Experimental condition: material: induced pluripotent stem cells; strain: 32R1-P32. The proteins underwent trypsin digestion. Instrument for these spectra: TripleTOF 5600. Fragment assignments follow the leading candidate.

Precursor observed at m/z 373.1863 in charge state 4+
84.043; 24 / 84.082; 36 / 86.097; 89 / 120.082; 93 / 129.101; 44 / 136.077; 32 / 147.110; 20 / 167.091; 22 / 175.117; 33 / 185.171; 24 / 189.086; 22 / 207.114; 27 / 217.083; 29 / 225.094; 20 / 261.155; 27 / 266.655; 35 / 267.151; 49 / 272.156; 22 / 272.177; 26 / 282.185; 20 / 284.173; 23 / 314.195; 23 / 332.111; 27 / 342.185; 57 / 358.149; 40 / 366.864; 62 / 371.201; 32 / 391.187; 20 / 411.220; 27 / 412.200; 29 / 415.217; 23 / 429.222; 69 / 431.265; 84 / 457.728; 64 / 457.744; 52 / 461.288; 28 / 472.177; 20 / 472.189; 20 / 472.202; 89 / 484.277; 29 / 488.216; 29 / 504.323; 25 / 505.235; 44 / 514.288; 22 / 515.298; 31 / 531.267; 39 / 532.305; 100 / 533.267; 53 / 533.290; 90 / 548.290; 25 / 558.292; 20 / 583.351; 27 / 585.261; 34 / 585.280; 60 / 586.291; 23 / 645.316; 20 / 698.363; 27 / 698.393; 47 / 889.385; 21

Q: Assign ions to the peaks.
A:
147.11	y1 +K
284.17	y2 +H
371.20	y3 +S
484.28	y4 +I
583.35	y5 +V
698.39	y6 +D
457.73	y8 2+ +SE
531.27	y9 2+ +F
342.19	b3 +RQG
429.22	b4 +S
129.10	y1-H2O
267.15	b2-H2O
412.20	b4-NH3
645.32	b6-H2O
889.39	b8-H2O
314.20	a3
415.22	int(DVIS)
84.04	imm. E-H2O
86.10	imm. L/I
120.08	imm. F

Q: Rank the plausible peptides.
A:
  RQGSFSEDVISHK, probability 0.90

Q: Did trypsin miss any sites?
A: The peptide has 1, after R1.

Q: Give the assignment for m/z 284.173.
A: m/z 284.173 is labelled y2, which refers to the last 2 residues (HK), charge 1+.

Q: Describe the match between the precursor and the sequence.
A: m/z (calc) = 373.1903; error = -10.7 ppm.

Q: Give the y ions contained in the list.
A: y1, y2, y3, y4, y5, y6, y8 and y9.